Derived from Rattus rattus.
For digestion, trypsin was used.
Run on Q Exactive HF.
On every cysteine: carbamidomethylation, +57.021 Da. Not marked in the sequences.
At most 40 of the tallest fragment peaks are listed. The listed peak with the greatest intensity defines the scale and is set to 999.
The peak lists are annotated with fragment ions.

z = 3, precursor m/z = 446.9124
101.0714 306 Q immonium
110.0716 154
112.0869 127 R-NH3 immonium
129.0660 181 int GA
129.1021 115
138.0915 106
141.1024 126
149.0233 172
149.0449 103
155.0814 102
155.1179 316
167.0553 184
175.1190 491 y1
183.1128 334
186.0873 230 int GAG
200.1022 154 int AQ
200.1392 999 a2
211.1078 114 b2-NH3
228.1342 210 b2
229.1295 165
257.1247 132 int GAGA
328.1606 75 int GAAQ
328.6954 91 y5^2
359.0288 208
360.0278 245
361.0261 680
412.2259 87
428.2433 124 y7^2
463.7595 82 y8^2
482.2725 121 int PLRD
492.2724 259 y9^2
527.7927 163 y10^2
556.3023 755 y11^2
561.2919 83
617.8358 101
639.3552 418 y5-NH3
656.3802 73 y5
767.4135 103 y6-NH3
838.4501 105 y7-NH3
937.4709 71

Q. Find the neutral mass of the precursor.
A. First m/z − 1.00728, then × 3: 1337.715 Da.

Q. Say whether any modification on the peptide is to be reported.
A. No, nothing to report.

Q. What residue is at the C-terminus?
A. Arginine (R)

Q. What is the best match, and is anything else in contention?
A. NLGAGAAQPLRDR (99%)

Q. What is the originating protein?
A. Apolipoprotein E (Apoe, P02650, Rattus norvegicus), residues 204 to 216 (not unique: other genes encoding it, 1).

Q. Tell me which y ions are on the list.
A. y1, y5, y7, y8, y9, y10 and y11.

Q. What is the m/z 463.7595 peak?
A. You are looking at y8^2 at m/z 463.7595, which corresponds to the last 8 residues (AAQPLRDR), charge 2+.

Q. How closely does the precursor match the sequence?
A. The deviation from the calculated m/z of 446.9127 is -0.8 ppm.